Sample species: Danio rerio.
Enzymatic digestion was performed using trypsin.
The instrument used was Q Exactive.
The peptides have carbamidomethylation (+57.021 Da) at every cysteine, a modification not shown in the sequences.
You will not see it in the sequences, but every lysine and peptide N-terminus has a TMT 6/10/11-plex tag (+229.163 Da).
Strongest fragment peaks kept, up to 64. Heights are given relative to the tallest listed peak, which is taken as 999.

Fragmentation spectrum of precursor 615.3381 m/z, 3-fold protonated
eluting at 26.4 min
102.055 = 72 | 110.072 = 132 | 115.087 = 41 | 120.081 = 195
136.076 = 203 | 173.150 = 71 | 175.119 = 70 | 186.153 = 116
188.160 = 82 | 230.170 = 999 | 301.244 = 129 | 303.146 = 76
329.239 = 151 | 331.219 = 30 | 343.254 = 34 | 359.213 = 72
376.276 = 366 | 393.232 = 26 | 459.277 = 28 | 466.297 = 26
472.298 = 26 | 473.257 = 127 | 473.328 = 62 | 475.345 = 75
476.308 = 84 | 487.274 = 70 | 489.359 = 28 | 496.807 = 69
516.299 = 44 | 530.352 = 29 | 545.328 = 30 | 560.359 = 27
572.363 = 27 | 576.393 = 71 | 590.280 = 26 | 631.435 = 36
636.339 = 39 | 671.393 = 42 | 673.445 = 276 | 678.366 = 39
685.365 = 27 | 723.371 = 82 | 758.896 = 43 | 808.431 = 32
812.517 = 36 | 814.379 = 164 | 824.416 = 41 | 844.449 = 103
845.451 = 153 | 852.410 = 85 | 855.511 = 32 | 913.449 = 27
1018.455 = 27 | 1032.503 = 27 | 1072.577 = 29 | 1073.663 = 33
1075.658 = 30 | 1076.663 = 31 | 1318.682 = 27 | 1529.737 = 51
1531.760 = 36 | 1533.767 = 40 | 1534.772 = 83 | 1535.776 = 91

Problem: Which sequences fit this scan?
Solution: VFCSEYRPTVK (99%)

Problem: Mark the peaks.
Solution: cleaved tag (230.170), y1 (376.276), y4 (673.445), Y immonium (136.076), F immonium (120.081), b1 (329.239), a1 (301.244), b5 (852.410), b2 (476.308), b4 (723.371), y2 (475.345), E immonium (102.055), y3 (576.393), y6^2 (496.807), a5 (824.416), b3 (636.339), y5-17 (812.517)

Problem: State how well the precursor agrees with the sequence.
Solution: Error in ppm: -7.8 (calculated m/z 615.3429).

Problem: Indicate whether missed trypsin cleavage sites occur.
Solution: There are none.